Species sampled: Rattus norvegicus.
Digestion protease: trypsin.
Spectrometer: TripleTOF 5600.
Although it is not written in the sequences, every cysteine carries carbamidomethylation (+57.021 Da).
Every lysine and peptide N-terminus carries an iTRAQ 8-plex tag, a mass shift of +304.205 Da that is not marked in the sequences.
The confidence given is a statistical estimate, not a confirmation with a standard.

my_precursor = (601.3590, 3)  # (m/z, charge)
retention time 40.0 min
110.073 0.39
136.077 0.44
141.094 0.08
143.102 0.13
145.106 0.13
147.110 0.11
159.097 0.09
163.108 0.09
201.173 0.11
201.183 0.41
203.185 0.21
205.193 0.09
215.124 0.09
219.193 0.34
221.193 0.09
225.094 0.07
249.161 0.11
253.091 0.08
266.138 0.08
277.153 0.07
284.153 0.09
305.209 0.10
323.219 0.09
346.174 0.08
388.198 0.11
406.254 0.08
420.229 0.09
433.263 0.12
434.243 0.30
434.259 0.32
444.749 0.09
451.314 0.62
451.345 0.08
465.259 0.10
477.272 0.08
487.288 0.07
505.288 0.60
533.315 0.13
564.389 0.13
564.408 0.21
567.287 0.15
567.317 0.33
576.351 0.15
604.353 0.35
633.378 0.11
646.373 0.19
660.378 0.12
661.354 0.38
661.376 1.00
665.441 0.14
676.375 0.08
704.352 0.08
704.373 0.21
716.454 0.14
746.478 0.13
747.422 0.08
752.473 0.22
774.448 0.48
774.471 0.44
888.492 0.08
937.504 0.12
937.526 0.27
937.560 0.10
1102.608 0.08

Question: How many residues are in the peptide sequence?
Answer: Length: 11 residues.

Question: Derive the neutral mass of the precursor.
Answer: That works out to 1801.055 Da: (m/z − 1.00728) × 3.

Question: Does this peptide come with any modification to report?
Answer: None.

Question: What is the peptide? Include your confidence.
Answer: EAVGIYISTLK (prob. 0.99)

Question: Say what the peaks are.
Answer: 136.077: Imm-Y; 305.209: whole tag; 406.254: a(1); 434.259: b(1); 451.314: y(1); 487.288: b(2)-H2O; 505.288: b(2); 564.408: y(2); 576.351: a(3); 604.353: b(3); 633.378: a(4); 661.376: b(4); 665.441: y(3); 752.473: y(4); 774.471: b(5); 937.526: b(6)

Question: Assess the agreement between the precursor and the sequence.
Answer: Expected m/z 601.3676; deviation -14.4 ppm.

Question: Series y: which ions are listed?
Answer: y1, y2, y3 and y4.

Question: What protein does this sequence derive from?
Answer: Activator of 90 kDa heat shock protein ATPase homolog 1 (Ahsa1, M0R811), residues 146 to 156.

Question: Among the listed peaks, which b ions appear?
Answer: b1, b2, b3, b4, b5 and b6.